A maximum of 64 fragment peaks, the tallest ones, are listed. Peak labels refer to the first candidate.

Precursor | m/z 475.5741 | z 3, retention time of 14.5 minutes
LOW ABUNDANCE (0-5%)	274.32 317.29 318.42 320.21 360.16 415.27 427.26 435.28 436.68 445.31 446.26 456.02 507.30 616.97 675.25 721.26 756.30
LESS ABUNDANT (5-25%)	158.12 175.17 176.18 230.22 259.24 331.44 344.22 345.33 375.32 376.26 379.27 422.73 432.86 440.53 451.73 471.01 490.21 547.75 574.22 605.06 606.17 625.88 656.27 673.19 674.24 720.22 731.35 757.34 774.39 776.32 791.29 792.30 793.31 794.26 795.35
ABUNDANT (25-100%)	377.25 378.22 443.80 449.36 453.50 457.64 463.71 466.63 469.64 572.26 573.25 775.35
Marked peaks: y1 +R 175.17 | y6 791.29 | b4(2+) 375.32 | b5(2+) +D 432.86 | b6(2+) +D 490.21 | b8(2+) +DR 625.88 | y1-NH3 158.12 | y8(2+) or b7(2+) 547.75
ID: [TMT6plex]-TRFDDDDRR, high
Theoretical neutral mass: 1423.7007 Da
Explained intensity: 9%
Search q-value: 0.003
Protein match: Lupus La protein homolog (Ssb, P32067)
Protein positions: 377-385
Organism: Mus musculus
Observed mass: 1423.700 Da

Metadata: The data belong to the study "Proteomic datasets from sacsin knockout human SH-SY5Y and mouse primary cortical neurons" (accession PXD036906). The sample comes from Mus musculus. The protein sample was treated with trypsin for digestion. Note that fragmentation was by CID. Expect fragment mass errors of up to 0.5 m/z.